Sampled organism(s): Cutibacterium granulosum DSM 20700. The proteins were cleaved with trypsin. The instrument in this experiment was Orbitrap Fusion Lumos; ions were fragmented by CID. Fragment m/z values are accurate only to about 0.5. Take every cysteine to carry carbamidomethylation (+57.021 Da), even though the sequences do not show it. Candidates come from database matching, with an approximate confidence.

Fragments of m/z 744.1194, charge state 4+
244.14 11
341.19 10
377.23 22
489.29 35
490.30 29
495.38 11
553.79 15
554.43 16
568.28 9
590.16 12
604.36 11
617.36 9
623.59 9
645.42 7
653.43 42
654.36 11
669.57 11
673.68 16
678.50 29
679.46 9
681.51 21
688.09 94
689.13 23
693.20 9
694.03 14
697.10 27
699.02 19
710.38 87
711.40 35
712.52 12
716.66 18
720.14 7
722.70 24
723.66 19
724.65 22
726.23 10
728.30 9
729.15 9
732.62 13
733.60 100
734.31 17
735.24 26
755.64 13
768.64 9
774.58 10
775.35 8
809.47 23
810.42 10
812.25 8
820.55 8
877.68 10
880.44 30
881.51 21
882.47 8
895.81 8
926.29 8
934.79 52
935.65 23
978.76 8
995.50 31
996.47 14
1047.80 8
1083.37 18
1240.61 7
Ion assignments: y3 377.23 | y4 490.30 | y5 653.43 | y6 710.38 | y7 809.47 | y8 880.44 | y10(2+) 553.79 | b6 554.43 | b15(2+) 820.55 | b16(2+) 877.68 | b17(2+) 934.79 | b19(2+) 1047.80 | b19(3+) 699.02 | b20(3+) 722.70 | b25(3+) 895.81 | y5+i 654.36 | y6+i 711.40 | y7+i 810.42 | y8+i 881.51
Rank 1: VTGAKPTHWVAQTDFNNPEAVGYLSDR (prob. 0.99)
Modifications: none; Molecular formula: C132H197N37O42; Calculated monoisotopic mass: 2972.4417 Da; Precursor mass error: +2.3 ppm; Order not fixed by the main ion series: V1-P6, T7-F15, P18-E19, D26-R27